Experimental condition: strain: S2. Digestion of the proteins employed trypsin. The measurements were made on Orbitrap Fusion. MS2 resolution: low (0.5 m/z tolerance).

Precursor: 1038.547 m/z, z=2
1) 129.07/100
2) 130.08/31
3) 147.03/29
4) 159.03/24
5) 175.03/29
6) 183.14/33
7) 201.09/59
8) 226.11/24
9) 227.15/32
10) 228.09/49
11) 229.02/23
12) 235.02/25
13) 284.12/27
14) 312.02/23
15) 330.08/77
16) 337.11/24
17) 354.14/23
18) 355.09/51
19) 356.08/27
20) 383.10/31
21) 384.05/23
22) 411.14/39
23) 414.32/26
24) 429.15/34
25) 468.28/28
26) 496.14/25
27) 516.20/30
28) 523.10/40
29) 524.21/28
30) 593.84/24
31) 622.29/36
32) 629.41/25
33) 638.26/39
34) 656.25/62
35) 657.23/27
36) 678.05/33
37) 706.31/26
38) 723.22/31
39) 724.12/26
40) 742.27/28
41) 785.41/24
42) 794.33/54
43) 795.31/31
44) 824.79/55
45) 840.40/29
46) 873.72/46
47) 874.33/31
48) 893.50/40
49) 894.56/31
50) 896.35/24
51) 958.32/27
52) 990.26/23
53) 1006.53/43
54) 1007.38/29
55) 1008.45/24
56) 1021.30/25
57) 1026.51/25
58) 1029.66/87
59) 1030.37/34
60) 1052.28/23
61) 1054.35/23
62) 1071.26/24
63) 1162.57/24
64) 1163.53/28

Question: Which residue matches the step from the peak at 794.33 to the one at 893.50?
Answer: A gap of 99.17 fits valine (V), residue mass 99.07.

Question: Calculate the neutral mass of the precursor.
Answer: Take the m/z, subtract 1.00728, multiply what remains by 2, and you get 2075.079 Da.

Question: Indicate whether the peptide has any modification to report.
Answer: No reportable modification.

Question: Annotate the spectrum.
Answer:
147.03: y_1
523.10: y_4
622.29: y_5
723.22: y_6
794.33: y_7
893.50: y_8
1006.53: y_9
1162.57: y_11
201.09: b_2
330.08: b_3
429.15: b_4
656.25: b_6
785.41: b_7
129.07: y_1-H2O
706.31: y_6-NH3
312.02: b_3-H2O
411.14: b_4-H2O
638.26: b_6-H2O
896.35: b_8-H2O
1029.66: p-H2O++
657.23: b_6 M+1
795.31: y_7 M+1
1007.38: y_9 M+1

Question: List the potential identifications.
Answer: EAEVKVEEGVLVATVDNFK
Posterior probability: 0.99

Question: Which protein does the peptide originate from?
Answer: Protein disulfide-isomerase (Pdi, P54399, Drosophila melanogaster), residues 20 to 38.

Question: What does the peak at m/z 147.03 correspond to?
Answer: m/z 147.03 = y_1; the last residue (K), charge 1+.

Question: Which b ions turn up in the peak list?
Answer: b2, b3, b4, b6 and b7.